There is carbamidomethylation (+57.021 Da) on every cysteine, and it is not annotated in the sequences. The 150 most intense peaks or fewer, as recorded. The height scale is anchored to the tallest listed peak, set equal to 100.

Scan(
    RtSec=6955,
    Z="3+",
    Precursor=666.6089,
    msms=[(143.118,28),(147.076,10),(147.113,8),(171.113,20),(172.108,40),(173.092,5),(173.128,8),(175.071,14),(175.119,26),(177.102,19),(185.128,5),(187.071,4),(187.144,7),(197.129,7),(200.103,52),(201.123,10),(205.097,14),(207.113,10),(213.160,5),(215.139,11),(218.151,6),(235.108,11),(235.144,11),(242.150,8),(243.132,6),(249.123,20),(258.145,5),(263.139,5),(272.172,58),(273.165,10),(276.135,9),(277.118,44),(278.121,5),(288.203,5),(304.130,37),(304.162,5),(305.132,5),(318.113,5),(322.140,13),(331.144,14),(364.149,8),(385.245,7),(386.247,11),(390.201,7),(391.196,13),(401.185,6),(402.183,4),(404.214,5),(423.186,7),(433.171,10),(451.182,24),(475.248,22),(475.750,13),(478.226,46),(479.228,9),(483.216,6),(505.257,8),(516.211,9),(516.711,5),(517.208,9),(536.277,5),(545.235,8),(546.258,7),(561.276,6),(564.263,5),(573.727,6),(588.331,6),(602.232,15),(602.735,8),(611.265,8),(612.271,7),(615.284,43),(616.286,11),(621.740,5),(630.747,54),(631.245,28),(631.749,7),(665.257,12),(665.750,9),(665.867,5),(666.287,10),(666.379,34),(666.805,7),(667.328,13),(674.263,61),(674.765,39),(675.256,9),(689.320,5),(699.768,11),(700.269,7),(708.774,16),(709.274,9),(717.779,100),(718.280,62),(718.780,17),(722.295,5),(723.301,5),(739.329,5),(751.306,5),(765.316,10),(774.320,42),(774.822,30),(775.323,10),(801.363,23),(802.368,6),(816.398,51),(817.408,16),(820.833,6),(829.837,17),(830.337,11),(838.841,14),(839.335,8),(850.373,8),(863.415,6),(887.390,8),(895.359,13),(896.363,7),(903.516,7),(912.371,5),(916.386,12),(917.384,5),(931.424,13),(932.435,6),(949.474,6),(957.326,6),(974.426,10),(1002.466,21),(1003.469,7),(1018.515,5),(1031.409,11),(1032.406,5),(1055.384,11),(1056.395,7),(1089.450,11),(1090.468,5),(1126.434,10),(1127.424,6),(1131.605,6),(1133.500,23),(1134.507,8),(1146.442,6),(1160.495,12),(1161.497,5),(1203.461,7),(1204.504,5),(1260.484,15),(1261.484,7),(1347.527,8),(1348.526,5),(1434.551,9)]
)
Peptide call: SSFELSSGGDDDWHSSER
Estimated probability: 0.99
Other contenders: nothing close
PTMs: none
Calculated monoisotopic mass: 1996.8035 Da
Error: +0.7 ppm
Intensity explained: 55%
Measured neutral mass: 1996.805 Da
Marked peaks: 147.076 is a2 | 173.128 is internal-LS-28 | 175.071 is b2 | 175.119 is y1 | 201.123 is internal-LS | 207.113 is internal-SF-28 | 215.139 is internal-EL-28 | 235.108 is internal-SF | 243.132 is internal-EL | 249.123 is internal-FE-28 | 277.118 is internal-FE | 278.121 is internal-FE 13C | 304.130 is b3-18 | 304.162 is y2 | 305.132 is b3-18 13C | 322.140 is b3 | 364.149 is internal-SFE | 390.201 is internal-FEL | 391.196 is y3 | 401.185 is y6^2+ | 423.186 is a4 | 433.171 is b4-18 | 451.182 is b4 | 478.226 is y4 | 479.228 is y4 13C | 516.211 is y8^2+ | 516.711 is y8^2+ 13C | 546.258 is b5-18 | 564.263 is b5 | 573.727 is y9^2+ | 602.232 is y10^2+ | 602.735 is y10^2+ 13C | 615.284 is y5 | 616.286 is y5 13C | 621.740 is y11-18^2+ | 630.747 is y11^2+ | 631.245 is y11^2+ 13C | 631.749 is y11^2+ 13C2 | 674.263 is y12^2+ | 674.765 is y12^2+ 13C | 708.774 is y13-18^2+ | 709.274 is y13-18^2+ 13C | 717.779 is y13^2+ | 718.280 is y13^2+ 13C | 718.780 is y13^2+ 13C2 | 765.316 is y14-18^2+ | 774.320 is y14^2+ | 774.822 is y14^2+ 13C | 775.323 is y14^2+ 13C2 | 801.363 is y6 | 802.368 is y6 13C | 829.837 is y15-18^2+ | 830.337 is y15-18^2+ 13C | 838.841 is y15^2+ | 912.371 is y16^2+ | 916.386 is y7 | 917.384 is y7 13C | 1031.409 is y8 | 1032.406 is y8 13C | 1146.442 is y9 | 1203.461 is y10 | 1260.484 is y11 | 1261.484 is y11 13C | 1347.527 is y12 | 1348.526 is y12 13C | 1434.551 is y13

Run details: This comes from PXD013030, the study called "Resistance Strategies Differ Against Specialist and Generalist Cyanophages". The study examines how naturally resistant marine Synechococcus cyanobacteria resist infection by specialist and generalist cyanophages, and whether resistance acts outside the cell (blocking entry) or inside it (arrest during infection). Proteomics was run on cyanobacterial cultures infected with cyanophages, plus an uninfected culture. Recorded for this sample: organism: Synechococcus; treatment: cyanophage infection. The digesting enzyme was trypsin. MS2 spectra: HCD, acquired on Q Exactive.